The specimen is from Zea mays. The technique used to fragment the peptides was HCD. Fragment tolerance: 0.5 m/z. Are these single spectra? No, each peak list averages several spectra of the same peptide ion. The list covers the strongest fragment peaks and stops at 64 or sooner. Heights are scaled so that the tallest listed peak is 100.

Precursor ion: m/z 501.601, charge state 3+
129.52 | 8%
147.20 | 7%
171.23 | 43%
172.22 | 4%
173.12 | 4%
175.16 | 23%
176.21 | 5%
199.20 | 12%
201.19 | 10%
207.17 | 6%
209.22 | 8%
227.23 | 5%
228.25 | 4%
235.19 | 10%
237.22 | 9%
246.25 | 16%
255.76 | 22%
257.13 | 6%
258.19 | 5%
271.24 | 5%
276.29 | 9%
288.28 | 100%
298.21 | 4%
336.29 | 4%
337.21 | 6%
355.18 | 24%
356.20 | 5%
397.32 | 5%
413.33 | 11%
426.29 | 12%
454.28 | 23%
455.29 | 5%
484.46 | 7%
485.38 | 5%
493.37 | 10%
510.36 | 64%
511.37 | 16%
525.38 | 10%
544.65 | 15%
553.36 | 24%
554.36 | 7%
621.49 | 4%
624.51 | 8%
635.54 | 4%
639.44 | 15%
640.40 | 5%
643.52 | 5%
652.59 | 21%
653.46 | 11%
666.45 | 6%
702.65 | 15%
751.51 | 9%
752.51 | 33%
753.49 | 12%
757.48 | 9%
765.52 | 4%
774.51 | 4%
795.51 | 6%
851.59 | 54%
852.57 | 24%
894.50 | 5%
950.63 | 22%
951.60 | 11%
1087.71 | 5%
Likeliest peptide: VVGC(cam)HVVLEPHTR
Conf.: 0.99
Other contenders: none
Modified residues: carbamidomethylation on C4 | Molecular formula: C65H107N21O18S | Theoretical neutral mass: 1501.7824 Da | Share of listed intensity explained: 57%
Labelled peaks: 171.23 = a2, 175.16 = y1, 199.20 = b2, 207.17 = y3^2+, 255.76 = y4^2+, 276.29 = y2, 413.33 = y3, 426.29 = y7^2+, 493.37 = y4-NH3, 510.36 = y4, 511.37 = y4 isotope, 525.38 = a5, 544.65 = y9^2+, 553.36 = b5, 554.36 = b5 isotope, 621.49 = y5-H2O, 624.51 = y10^2+, 639.44 = y5, 640.40 = y5 isotope, 702.65 = y12^2+, 751.51 = b7, 752.51 = y6, 753.49 = y6 isotope, 851.59 = y7, 852.57 = y7 isotope, 950.63 = y8, 951.60 = y8 isotope, 1087.71 = y9